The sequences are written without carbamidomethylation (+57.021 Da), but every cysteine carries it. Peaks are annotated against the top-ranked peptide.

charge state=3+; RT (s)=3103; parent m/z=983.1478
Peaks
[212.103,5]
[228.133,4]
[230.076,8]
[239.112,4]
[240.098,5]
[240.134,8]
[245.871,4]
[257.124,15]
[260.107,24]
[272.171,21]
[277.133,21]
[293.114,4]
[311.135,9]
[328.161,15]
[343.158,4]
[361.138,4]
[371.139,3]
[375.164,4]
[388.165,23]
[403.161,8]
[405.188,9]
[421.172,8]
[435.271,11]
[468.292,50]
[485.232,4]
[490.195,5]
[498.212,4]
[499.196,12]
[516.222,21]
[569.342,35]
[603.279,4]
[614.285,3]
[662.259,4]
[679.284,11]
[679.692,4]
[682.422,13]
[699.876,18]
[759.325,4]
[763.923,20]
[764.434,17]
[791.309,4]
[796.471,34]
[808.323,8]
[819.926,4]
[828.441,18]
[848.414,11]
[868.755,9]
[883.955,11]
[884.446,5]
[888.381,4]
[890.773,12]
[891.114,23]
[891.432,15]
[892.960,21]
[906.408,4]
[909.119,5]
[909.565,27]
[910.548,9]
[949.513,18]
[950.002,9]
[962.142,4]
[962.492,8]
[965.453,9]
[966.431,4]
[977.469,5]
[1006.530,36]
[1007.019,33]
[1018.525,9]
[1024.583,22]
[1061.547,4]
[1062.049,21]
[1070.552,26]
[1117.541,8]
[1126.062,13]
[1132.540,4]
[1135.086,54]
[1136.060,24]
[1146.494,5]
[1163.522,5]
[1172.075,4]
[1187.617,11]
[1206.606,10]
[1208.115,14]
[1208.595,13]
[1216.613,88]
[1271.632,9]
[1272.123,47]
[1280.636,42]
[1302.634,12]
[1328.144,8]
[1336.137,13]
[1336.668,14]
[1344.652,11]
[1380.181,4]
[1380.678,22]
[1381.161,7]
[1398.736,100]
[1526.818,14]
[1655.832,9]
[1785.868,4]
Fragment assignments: 272.171 (y2+); 468.292 (y4+); 569.342 (y5+); 682.422 (y6+); 796.471 (y7+); 909.565 (y8+); 1024.583 (y9+); 1398.736 (y12+); 699.876 (y12++); 1526.818 (y13+); 763.923 (y13++); 828.441 (y14++); 892.960 (y15++); 949.513 (y16++); 1006.530 (y17++); 1070.552 (y18++); 1135.086 (y19++); 1216.613 (y20++); 1280.636 (y21++); 1344.652 (y22++); 1380.181 (y23++); 260.107 (b3+); 388.165 (b4+); 516.222 (b5+); 679.284 (b6+); 808.323 (b7+); 1163.522 (b10+); 819.926 (y14-NH3++); 883.955 (y15-H2O++); 884.446 (y15-NH3++); 1061.547 (y18-H2O++); 1062.049 (y18-NH3++); 1126.062 (y19-H2O++); 1208.115 (y20-NH3++); 1271.632 (y21-H2O++); 1272.123 (y21-NH3++); 1336.137 (y22-NH3++); 371.139 (b4-NH3+); 498.212 (b5-H2O+); 499.196 (b5-NH3+); 662.259 (b6-NH3+); 791.309 (b7-NH3+); 1146.494 (b10-NH3+); 977.469 (prec-NH3+++); 212.103 (internal PN); 228.133 (internal NL); 257.124 (internal QQ); 293.114 (internal YE); 328.161 (internal AQQ); 375.164 (internal PNY); 403.161 (internal QYE-H2O); 421.172 (internal QYE); 485.232 (internal EQNL); 490.195 (internal PNYD); 603.279 (internal PNYDI)
Top hit: GMAQQYEQNLEEKPNYDINLTPVPR (99%)
Elemental formula: C128H199N35O43S
Precursor error: +1.2 ppm

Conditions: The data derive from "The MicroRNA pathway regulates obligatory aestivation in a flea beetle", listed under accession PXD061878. Source species: Psylliodes chrysocephalus. Conditions of this sample: material: whole body, adult females (pool of 4). Digestion enzyme: trypsin. How were the spectra acquired? On Q Exactive, using HCD.